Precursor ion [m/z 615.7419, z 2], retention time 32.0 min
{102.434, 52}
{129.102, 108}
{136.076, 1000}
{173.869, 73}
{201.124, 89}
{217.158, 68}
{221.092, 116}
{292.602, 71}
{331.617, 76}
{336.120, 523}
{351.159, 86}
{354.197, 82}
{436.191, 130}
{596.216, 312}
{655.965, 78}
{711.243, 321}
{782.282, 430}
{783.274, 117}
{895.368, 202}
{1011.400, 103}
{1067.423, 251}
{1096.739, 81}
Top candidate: YGDLADC(+57.02)C(+57.02)EK 99%
Chemical formula: C49H75N13O20S2
Error: -0.0 ppm
Bond coverage: 7 of 9
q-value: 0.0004
Source protein: Albumin (ALB, A0A6J2DJK1)
Protein positions: 108-117
Organism: Zalophus californianus
Measured neutral mass: 1229.469 Da
Order not shown by the fragments: C8-K10
Ions assigned:
ion	m/z
y3	436.191
y4	596.216
y5	711.243
y6	782.282
y7	895.368
y9	1067.423
b2	221.092
b3	336.120
y1-H2O	129.102
imm(Y)	136.076

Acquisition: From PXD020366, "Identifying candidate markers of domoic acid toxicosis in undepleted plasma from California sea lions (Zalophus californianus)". Source species: Zalophus californianus. Conditions of this sample: material: plasma, undepleted. Peptides were generated by digestion with trypsin. Source instrument: Orbitrap Fusion Lumos.